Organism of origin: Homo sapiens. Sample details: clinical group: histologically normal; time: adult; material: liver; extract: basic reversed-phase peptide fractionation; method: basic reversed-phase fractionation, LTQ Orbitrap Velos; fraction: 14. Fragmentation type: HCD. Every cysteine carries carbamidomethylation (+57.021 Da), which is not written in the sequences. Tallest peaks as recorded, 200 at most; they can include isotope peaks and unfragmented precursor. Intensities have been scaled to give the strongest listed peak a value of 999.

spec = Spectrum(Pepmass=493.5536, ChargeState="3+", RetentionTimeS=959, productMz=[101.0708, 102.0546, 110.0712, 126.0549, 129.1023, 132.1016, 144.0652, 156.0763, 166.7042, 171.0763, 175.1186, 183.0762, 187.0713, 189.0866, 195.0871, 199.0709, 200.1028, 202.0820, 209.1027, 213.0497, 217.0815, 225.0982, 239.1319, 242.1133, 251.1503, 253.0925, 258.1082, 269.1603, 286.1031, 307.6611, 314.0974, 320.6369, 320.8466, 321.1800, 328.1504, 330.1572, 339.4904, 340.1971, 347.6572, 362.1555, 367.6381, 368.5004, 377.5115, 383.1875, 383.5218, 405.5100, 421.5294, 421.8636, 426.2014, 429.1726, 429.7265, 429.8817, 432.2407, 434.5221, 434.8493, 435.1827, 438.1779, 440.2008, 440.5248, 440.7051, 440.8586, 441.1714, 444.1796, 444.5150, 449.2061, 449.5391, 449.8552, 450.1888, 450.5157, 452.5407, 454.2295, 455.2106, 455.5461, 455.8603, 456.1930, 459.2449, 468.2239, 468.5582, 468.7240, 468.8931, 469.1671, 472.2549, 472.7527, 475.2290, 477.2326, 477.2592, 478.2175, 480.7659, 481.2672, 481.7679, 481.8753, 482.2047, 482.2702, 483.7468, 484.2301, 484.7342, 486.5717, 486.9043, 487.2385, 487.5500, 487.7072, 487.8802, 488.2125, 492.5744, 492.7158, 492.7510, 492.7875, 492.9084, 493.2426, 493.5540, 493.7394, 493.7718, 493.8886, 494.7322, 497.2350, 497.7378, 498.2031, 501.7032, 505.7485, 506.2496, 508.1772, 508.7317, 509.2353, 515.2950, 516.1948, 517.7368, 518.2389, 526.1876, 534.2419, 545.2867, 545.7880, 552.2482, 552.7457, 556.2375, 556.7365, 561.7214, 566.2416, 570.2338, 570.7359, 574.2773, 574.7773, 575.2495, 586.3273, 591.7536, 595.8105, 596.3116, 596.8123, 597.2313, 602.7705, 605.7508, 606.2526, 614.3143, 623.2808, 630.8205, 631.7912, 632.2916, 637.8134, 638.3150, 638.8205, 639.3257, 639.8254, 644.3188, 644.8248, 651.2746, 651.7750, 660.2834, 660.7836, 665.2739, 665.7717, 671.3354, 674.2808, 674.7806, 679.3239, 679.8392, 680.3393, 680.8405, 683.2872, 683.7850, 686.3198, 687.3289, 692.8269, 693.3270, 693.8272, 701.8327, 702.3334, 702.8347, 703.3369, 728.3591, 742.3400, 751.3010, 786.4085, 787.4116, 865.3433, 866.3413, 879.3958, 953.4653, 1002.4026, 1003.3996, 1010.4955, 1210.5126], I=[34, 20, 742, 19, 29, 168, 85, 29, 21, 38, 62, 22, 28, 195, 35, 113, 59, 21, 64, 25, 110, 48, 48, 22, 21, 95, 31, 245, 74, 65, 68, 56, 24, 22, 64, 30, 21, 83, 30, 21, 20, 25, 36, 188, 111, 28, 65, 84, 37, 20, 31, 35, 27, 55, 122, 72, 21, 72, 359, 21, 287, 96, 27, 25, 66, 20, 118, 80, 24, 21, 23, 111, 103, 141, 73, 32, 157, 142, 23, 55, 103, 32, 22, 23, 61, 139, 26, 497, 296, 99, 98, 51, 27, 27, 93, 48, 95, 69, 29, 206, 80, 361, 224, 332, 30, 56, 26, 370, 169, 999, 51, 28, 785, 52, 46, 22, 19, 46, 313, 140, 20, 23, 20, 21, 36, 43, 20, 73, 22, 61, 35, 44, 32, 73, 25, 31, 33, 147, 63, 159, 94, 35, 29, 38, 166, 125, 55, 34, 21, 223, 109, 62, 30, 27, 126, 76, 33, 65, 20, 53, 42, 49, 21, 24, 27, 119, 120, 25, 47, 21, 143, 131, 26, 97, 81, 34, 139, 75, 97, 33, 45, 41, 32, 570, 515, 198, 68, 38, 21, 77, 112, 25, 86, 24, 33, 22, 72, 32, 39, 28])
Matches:
1. DTDHGPQNHHAHL - confident, 99%
Mods: none; Elemental formula: C61H87N23O21; Share of listed intensity explained: 46%; Backbone bonds with an ion: 11 of 12; Protein: Cytosolic 10-formyltetrahydrofolate dehydrogenase (ALDH1L1, O75891); Measured neutral mass: 1477.639 Da
Matched peaks:
  493.5540 parent³⁺
  493.8886 parent³⁺ 13C
  110.0712 immonium H
  487.8802 parent-NH3³⁺
  505.7485 y9²⁺
  269.1603 y2
  488.2125 parent-NH3³⁺ 13C
  605.7508 b11²⁺
  487.5500 parent-H2O³⁺
  189.0866 a2
  383.1875 y10³⁺
  132.1016 y1
  574.2773 y10²⁺
  570.2338 b10²⁺
  674.2808 b12²⁺
  506.2496 y9²⁺ 13C
  477.2592 y4
  674.7806 b12²⁺ 13C
  631.7912 y11²⁺
  199.0709 b2-H2O
  383.5218 y10³⁺ 13C
  455.2106 y12³⁺
  217.0815 b2
  606.2526 b11²⁺ 13C
  455.5461 y12³⁺ 13C
  469.1671 b4
  441.1714 a4
  253.0925 internal-DH
  574.7773 y10²⁺ 13C
  865.3433 b8
  421.8636 y11³⁺ 13C
  340.1971 y3
  751.3010 b7
  632.2916 y11²⁺ 13C
  526.1876 b5
  1002.4026 b9
  314.0974 b3-H2O
  307.6611 y5²⁺
  421.5294 y11³⁺
  209.1027 internal-HA
  570.7359 b10²⁺ 13C
  614.3143 y5
  477.2326 y8²⁺
  239.1319 y4²⁺
  225.0982 internal-DH-CO
  665.7717 b12-NH3²⁺
  497.2350 y9-NH3²⁺
  501.7032 b9²⁺
  1010.4955 y9
  728.3591 y6
  195.0871 internal-HG
  101.0708 immonium Q
  1003.3996 b9 13C
  459.2449 y4-H2O
  561.7214 b10-NH3²⁺
  623.2808 y11-NH3²⁺
  665.2739 b12-H2O²⁺
  866.3413 b8 13C
  497.7378 y9-NH3²⁺ 13C
  953.4653 y8
  251.1503 y2-H2O
  367.6381 b7-NH3²⁺
  508.1772 b5-H2O